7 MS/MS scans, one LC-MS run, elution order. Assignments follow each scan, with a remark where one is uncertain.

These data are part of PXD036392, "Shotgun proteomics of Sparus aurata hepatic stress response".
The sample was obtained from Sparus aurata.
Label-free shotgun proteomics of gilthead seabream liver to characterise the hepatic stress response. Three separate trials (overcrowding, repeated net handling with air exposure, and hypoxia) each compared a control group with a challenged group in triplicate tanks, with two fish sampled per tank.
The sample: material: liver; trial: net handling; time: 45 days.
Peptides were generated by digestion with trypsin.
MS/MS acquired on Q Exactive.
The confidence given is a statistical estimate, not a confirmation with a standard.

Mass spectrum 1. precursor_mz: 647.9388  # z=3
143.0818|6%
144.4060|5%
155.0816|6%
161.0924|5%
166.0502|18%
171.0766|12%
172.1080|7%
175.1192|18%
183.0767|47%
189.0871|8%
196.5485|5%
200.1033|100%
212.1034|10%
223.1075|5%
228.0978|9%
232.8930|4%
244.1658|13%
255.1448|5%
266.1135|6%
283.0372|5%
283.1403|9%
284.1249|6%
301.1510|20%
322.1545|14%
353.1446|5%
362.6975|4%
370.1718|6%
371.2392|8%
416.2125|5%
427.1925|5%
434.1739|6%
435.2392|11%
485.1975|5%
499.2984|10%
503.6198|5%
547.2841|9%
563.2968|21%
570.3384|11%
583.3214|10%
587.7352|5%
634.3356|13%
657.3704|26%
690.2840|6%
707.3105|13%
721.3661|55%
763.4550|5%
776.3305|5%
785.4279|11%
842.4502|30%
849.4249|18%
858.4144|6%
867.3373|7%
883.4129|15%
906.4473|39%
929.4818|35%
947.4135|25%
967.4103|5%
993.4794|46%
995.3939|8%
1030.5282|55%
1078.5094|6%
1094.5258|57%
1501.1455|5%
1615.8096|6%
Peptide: SYRGENC[Carbamidomethyl]QPNM[Oxidation]ESEPK, fairly high, 90%
Modified residues: carbamidomethylation on C7 and oxidation on M11
Calculated monoisotopic mass: 1940.7993 Da
Residues the ladder does not order: S1-N6, P9-E14, P15-K16
Peak identities:
- 223.1075: a2
- 244.1658: y2
- 434.1739: b7++
- 690.2840: b6-NH3
- 707.3105: b6
- 867.3373: b7
- 883.4129: y8-CH4SO
- 947.4135: y8
- 967.4103: a8
- 995.3939: b8
Further peaks fit a co-eluting peptide: AQTSGQSAQIM[Oxidation]R, 2+, precursor 647.31. Ions: y1 175.1192, b2 200.1033, b3 301.1510, y2 322.1545, y3 435.2392, y4 563.2968, y5 634.3356, y6 721.3661, y7 849.4249, y8 906.4473, y9 993.4794, y10 1094.5258

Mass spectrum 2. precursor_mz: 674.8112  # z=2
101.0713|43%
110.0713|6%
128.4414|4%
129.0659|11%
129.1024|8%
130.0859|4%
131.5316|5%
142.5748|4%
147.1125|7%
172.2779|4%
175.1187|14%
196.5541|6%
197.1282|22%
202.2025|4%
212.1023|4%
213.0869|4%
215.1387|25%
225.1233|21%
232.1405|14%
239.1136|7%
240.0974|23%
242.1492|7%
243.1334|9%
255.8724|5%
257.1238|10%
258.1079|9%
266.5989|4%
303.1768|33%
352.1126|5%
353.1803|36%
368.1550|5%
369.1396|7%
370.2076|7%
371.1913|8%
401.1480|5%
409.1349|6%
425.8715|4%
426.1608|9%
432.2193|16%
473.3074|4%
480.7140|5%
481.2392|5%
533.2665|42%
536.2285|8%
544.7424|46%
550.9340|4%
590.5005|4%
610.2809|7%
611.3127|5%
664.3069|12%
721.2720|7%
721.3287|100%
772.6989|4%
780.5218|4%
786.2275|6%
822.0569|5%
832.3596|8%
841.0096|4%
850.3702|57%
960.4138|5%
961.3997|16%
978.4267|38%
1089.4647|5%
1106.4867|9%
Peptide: ELQQEGMTEAGR, high, 99%
Modified residues: none
Calculated monoisotopic mass: 1347.6089 Da
Residues the ladder does not order: E1-L2
Peak identities:
- 101.0713: Q immonium
- 129.0659: int AG
- 175.1187: y1
- 215.1387: a2
- 225.1233: b2-H2O
- 232.1405: y2
- 240.0974: int QE-H2O
- 242.1492: int LQ
- 243.1334: b2
- 257.1238: int QQ
- 258.1079: int QE
- 303.1768: y3
- 353.1803: b3-H2O
- 370.2076: int LQQ
- 371.1913: b3
- 432.2193: y4
- 480.7140: y9-H2O++
- 481.2392: b4-H2O
- 533.2665: y5
- 544.7424: y10-H2O++
- 664.3069: y6
- 721.3287: y7
- 832.3596: y8-H2O
- 850.3702: y8
- 960.4138: y9-H2O
- 961.3997: y9-NH3
- 978.4267: y9
- 1089.4647: y10-NH3
- 1106.4867: y10

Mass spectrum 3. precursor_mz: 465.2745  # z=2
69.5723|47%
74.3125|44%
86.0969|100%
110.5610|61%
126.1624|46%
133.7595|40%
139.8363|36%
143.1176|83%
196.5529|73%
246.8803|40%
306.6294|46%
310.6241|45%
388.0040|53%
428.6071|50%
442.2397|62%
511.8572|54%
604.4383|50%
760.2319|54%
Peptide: EGRVLVEK, low, 60%
Peak identities:
- 86.0969: L/I immonium
- 442.2397: b4

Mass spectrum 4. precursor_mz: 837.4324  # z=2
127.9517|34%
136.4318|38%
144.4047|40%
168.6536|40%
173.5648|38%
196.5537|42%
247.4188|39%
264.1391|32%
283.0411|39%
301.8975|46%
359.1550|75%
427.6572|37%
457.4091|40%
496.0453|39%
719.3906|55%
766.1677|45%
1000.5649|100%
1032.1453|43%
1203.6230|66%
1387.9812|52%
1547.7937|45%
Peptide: TEQLSDPAISAEIATK, low, 60%
Peak identities:
- 359.1550: b3
- 719.3906: y7
- 1000.5649: y10

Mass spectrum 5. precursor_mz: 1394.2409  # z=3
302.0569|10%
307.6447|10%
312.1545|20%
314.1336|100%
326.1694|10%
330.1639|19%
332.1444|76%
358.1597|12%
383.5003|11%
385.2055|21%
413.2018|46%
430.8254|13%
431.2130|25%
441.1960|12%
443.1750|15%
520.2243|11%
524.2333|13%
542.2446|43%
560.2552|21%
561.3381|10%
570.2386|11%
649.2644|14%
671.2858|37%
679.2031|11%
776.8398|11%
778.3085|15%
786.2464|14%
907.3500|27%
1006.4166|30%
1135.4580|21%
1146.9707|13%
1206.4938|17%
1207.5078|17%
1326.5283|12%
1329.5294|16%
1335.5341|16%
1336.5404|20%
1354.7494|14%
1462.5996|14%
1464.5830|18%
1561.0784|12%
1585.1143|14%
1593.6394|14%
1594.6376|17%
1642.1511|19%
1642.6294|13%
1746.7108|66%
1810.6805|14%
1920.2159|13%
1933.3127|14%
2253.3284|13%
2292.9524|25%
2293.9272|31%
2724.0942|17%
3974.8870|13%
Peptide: TETVEEPIDEDAEATEEPEKETDEEEAEVEEEEEDK, fairly high, 90%
Modified residues: none
Calculated monoisotopic mass: 4179.7034 Da
Residues the ladder does not order: T1-T3, P7-A14, T15-E17, P18-D23, E33-K36
Peak identities:
- 312.1545: int ETV-H2O
- 314.1336: b3-H2O
- 326.1694: int PID
- 330.1639: int ETV
- 332.1444: b3
- 358.1597: int VEE
- 413.2018: b4-H2O
- 431.2130: b4
- 520.2243: y4
- 542.2446: b5-H2O
- 560.2552: b5
- 570.2386: int PIDED
- 649.2644: y5
- 671.2858: b6-H2O
- 778.3085: y6
- 907.3500: y7
- 1006.4166: y8
- 1135.4580: y9
- 1146.9707: y19++
- 1206.4938: y10
- 1326.5283: y22++
- 1335.5341: y11
- 1336.5404: y11 M+1
- 1464.5830: y12
- 1593.6394: y13
- 1594.6376: y13 M+1
- 1746.7108: y30++

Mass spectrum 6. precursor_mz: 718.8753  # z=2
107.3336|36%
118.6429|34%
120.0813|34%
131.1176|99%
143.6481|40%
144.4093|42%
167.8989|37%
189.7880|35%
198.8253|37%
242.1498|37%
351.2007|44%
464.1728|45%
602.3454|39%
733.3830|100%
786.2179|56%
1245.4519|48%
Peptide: LQFTDVPGDIFGK, fairly high, 90%
Modified residues: none
Calculated monoisotopic mass: 1435.7347 Da
Residues the ladder does not order: L1-Q2, F3-V6, P7-I10, F11-K13
Peak identities:
- 120.0813: F immonium
- 242.1498: b2
- 351.2007: y3
- 733.3830: y7

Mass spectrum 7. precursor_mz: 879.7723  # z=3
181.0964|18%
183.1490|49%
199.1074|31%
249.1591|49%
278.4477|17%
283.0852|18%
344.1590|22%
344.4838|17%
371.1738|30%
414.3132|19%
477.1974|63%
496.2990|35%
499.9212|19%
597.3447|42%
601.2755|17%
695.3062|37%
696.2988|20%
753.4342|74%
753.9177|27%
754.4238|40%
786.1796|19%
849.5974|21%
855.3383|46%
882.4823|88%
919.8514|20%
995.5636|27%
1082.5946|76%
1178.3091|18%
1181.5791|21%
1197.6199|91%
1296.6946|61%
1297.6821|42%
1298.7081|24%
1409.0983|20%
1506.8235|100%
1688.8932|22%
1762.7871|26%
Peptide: IYPTYDFAC[Carbamidomethyl]PIVDSLEGVTHALR, fairly high, 90%
Modified residues: carbamidomethylation on C9
Calculated monoisotopic mass: 2636.2945 Da
Residues the ladder does not order: I1-C9, P10-I11, G17-V18, H20-R23
Peak identities:
- 181.0964: int PT-H2O
- 199.1074: int PT
- 249.1591: a2
- 371.1738: int C[Carbamidomethyl]PI
- 477.1974: int PTYD
- 496.2990: y4
- 597.3447: y5
- 695.3062: int PTYDFA
- 753.4342: y7
- 753.9177: y14++
- 754.4238: y14++ M+1
- 882.4823: y8
- 995.5636: y9
- 1082.5946: y10
- 1197.6199: y11
- 1296.6946: y12
- 1506.8235: y14